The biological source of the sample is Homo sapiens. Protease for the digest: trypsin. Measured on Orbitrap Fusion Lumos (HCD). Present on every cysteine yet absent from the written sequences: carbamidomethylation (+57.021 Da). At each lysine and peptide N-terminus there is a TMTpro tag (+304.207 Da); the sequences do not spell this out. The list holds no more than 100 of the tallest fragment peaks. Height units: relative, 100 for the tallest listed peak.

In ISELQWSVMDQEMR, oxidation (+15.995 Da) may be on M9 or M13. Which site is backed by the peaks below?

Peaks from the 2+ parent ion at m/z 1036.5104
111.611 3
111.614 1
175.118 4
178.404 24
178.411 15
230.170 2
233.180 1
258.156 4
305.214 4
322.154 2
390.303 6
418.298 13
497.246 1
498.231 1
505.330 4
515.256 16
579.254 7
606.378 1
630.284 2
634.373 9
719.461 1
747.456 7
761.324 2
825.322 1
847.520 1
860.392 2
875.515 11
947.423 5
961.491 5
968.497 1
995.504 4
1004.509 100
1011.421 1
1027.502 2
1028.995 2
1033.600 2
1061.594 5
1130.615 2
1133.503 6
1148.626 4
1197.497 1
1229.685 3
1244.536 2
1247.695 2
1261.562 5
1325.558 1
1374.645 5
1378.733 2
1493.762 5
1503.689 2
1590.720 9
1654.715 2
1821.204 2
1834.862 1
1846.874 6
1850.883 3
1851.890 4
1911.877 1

Take y4 at 579.254, b9 at 1378.733 and b10 at 1493.762: this evidence fits M13 and not M9. The modified residue is M13: ISELQWSVMDQEM(+15.99)R.

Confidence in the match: 0.99
Peak labels:
175.118	y1 +R
322.154	y2 +M(+15.99)
579.254	y4 +QE
825.322	y6 +MD
1011.421	y8 +SV
1197.497	y9 +W
1325.558	y10 +Q
1654.715	y13 +SEL
418.298	b1 +I
505.330	b2 +S
634.373	b3 +E
747.456	b4 +L
875.515	b5 +Q
1061.594	b6 +W
1148.626	b7 +S
1247.695	b8 +V
1378.733	b9 +M
1493.762	b10 +D
258.156	y2-CH4SO
515.256	y4-CH4SO
630.284	y5-CH4SO
761.324	y6-CH4SO
860.392	y7-CH4SO
947.423	y8-CH4SO
1133.503	y9-CH4SO
1261.562	y10-CH4SO
1374.645	y11-CH4SO
1503.689	y12-CH4SO
1590.720	y13-CH4SO
1130.615	b7-H2O
1229.685	b8-H2O
390.303	a1
606.378	a3
719.461	a4
847.520	a5
1033.600	a6
1004.509	precursor-CH4SO 2+
1027.502	precursor-H2O 2+
305.214	tag ion